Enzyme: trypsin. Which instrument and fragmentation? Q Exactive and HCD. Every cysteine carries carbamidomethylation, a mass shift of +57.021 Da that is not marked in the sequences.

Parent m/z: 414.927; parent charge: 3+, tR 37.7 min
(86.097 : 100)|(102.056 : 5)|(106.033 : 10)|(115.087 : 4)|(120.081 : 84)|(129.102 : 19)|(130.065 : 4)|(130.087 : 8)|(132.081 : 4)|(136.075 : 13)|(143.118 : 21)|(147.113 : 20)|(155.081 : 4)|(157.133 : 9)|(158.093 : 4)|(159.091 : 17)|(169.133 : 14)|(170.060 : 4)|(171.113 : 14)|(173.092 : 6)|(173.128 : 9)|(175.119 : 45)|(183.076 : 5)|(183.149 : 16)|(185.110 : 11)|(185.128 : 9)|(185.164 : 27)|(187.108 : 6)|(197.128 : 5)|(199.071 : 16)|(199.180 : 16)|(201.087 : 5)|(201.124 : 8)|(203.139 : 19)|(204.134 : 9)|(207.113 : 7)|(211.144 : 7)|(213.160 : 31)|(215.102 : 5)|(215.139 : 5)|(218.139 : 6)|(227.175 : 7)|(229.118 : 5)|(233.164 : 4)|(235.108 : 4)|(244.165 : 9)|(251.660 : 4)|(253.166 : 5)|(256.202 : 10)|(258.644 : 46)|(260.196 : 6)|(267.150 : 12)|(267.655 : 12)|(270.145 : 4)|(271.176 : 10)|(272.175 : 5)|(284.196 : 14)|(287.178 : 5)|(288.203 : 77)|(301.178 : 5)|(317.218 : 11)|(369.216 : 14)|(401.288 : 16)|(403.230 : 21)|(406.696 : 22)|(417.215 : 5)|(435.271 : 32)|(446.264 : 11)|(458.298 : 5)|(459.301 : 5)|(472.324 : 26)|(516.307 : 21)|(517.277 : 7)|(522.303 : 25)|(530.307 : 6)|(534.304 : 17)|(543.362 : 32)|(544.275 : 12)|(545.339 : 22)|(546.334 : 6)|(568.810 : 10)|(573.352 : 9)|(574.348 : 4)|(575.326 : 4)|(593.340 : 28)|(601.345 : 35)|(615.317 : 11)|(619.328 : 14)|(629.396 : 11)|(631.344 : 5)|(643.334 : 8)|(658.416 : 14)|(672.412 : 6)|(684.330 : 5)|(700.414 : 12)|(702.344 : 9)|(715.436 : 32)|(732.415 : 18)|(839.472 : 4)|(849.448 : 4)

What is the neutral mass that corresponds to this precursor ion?
The m/z less the proton mass (1.00728), all multiplied by 3, is 1241.759 Da.

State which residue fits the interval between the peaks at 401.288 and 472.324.
The observed gap, 71.036, agrees with the residue mass of alanine (A), 71.037.

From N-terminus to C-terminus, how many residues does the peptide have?
A total of 11 residues.

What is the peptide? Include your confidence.
#1 IRPYAVAAILR	almost certain

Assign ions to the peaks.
{"86.097": "imm. L/I", "136.075": "imm. Y", "158.093": "y1-NH3", "175.119": "y1", "253.166": "b2-NH3", "271.176": "y2-NH3", "288.203": "y2", "301.178": "b5++", "401.288": "y3", "472.324": "y4", "530.307": "b4", "543.362": "y5", "573.352": "a5", "601.345": "b5", "700.414": "b6"}
Likely also present: LGLVELGK/2 at m/z 414.76, with y1 147.113, b2 171.113, y2 204.134, b3 284.196, y3 317.218, y4 446.264, y6 658.416, y7 715.436